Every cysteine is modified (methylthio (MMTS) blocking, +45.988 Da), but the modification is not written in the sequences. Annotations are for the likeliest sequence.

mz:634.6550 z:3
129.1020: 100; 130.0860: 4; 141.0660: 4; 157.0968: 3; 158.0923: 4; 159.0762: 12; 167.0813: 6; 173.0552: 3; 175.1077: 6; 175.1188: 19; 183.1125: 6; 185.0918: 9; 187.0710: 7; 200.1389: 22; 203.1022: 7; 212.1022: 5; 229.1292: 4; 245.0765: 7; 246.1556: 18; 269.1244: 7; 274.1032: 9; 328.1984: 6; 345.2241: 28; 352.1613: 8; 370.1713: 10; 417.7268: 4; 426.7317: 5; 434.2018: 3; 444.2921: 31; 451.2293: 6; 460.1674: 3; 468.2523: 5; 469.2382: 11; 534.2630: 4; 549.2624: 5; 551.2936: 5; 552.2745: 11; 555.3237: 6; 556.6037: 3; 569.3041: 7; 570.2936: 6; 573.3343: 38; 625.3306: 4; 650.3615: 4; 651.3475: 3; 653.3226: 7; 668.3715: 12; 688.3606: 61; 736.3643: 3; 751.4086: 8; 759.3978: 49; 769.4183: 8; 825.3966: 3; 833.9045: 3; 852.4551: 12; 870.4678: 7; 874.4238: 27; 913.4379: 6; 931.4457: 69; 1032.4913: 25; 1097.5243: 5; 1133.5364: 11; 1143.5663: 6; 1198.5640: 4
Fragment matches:
internal-GT-H2O 141.0660
y1-NH3+ 158.0923
internal-GT 159.0762
internal-GD 173.0552
internal-TT-CO 175.1077
y1+ 175.1188
b2-NH3+ 183.1125
internal-TT-H2O 185.0918
internal-DA 187.0710
b2+ 200.1389
internal-TT 203.1022
internal-PN 212.1022
y2-NH3+ 229.1292
internal-DE 245.0765
y2+ 246.1556
internal-PNG 269.1244
internal-TGD 274.1032
y3-NH3+ 328.1984
y3+ 345.2241
internal-PNGT 370.1713
b9-H2O++ 426.7317
y4+ 444.2921
b5-NH3+ 451.2293
b5+ 468.2523
internal-PNGTV 469.2382
b6-H2O+ 551.2936
b6-NH3+ 552.2745
y5-H2O+ 555.3237
b6+ 569.3041
y5+ 573.3343
b7-H2O+ 650.3615
b7-NH3+ 651.3475
b7+ 668.3715
y6+ 688.3606
b8-H2O+ 751.4086
y7+ 759.3978
b8+ 769.4183
b9-H2O+ 852.4551
b9+ 870.4678
y8+ 874.4238
y9-H2O+ 913.4379
y9+ 931.4457
y10+ 1032.4913
y11+ 1133.5364
b12+ 1143.5663
Candidate: AKPNGTVTTTGDADEVVAR
Probability correct: 0.95
Could also be: KAPNGTVTTTGDADEVVAR, probability 0.05
Two adjacent residues could be the other way round.
Molecular formula: C78H132N24O31; Matched intensity: 78%; Bond coverage: 15 of 18; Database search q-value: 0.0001; Order taken from the database: A1-K2, P3-G5

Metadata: The sample was prepared from Marchantia polymorpha. Digestion protease: trypsin. The instrument in this experiment was Orbitrap Exploris 480; ions were fragmented by HCD.